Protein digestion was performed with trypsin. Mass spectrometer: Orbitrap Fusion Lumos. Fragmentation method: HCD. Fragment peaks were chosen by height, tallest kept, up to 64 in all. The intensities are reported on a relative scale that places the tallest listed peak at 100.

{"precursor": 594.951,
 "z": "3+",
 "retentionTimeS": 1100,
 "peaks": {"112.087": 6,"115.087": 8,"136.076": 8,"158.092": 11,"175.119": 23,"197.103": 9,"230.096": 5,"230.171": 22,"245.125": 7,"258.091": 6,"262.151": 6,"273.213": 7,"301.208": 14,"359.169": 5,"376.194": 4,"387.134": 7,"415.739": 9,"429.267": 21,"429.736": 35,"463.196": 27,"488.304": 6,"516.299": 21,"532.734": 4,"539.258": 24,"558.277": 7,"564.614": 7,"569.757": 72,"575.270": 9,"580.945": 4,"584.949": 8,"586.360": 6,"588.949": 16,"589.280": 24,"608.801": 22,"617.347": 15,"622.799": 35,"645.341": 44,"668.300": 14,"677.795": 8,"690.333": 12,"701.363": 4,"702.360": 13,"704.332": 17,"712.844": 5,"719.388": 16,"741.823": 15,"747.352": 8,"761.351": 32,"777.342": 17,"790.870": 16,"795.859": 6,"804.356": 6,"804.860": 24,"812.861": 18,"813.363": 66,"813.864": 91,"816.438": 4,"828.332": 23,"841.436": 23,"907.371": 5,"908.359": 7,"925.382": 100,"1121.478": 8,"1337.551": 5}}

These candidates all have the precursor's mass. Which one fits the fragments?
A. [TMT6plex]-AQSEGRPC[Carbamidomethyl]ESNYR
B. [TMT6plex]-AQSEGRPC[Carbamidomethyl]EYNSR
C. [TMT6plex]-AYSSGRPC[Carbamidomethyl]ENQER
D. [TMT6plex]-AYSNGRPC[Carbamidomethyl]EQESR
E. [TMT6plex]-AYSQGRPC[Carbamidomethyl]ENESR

Answer: B
Matched b and y ions stand at 18 for A, 21 for B, 4 for C, 6 for D and 6 for E.

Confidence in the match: 0.99
Matched peaks: 112.09 (R-NH3 immonium), 136.08 (Y immonium), 158.09 (y1-NH3), 175.12 (y1), 230.10 (int(PC[Carbamidomethyl]-CO)), 230.17 (cleaved tag), 245.13 (y2-NH3), 258.09 (int(PC[Carbamidomethyl])), 262.15 (y2), 273.21 (a1), 301.21 (b1), 359.17 (y3-NH3), 376.19 (y3), 387.13 (int(PC[Carbamidomethyl]E)), 429.27 (b2), 429.74 (b6++), 463.20 (y7++), 488.30 (a3), 516.30 (b3), 532.73 (y8-NH3++), 539.26 (y4), 558.28 (b8++), 569.76 (y9++), 588.95 (precursor-H2O+++), 589.28 (precursor-NH3+++), 617.35 (a4), 622.80 (b9++), 645.34 (b4), 668.30 (y5), 677.80 (y11++), 702.36 (b5), 704.33 (b10++), 741.82 (y12++), 761.35 (b11++), 795.86 (b12-H2O++), 828.33 (y6), 841.44 (b6-NH3), 907.37 (y7-H2O), 908.36 (y7-NH3), 925.38 (y7), 1121.48 (y9-NH3), 1337.55 (y11-NH3)